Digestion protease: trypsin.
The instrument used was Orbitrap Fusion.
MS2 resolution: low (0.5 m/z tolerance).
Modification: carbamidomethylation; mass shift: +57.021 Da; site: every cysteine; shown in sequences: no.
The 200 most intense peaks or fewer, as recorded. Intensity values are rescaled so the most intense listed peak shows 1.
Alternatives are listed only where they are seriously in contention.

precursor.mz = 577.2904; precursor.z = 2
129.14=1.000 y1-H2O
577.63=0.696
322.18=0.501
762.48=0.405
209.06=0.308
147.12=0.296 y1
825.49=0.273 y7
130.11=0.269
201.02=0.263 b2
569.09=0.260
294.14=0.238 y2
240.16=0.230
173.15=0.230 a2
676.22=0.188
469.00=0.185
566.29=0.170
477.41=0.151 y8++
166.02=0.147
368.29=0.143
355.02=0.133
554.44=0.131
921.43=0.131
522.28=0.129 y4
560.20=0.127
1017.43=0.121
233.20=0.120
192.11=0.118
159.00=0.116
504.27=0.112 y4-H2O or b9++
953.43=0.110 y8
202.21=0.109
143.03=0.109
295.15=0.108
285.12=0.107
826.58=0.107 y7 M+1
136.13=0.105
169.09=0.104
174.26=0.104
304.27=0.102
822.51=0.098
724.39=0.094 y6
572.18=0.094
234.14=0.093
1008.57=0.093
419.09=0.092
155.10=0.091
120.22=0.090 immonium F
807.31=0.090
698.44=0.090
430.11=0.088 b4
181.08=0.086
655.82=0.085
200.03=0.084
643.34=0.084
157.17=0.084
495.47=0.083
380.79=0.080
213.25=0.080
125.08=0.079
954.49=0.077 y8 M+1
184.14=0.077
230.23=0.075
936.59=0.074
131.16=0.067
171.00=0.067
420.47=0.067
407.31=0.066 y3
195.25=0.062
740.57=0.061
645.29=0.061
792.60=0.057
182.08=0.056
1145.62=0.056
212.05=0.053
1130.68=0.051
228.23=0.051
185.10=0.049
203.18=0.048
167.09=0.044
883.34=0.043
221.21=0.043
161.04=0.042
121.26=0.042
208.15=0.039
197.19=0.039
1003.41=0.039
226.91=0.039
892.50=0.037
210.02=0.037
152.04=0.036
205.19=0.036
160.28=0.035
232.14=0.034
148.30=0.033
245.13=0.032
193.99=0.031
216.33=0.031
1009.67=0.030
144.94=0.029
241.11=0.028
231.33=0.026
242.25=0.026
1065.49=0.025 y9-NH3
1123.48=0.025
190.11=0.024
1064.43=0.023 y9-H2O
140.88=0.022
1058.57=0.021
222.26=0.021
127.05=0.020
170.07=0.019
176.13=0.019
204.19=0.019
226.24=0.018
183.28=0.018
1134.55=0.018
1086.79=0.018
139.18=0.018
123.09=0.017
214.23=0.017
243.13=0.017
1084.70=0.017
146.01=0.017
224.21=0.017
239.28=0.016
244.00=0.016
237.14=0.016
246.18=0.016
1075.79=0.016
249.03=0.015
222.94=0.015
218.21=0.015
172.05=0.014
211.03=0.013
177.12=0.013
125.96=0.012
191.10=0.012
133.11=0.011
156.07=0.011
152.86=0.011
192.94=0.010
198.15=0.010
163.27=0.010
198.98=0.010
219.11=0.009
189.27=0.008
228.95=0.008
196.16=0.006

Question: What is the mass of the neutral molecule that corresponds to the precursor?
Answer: Mass (neutral) 1152.566 Da, computed as (m/z − 1.00728) × 2.

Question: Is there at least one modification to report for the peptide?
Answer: Modifications to report: none.

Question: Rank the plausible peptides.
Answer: AEKTSDDIFK, probability 0.99

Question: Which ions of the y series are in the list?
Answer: y1, y2, y3, y4, y6, y7 and y8.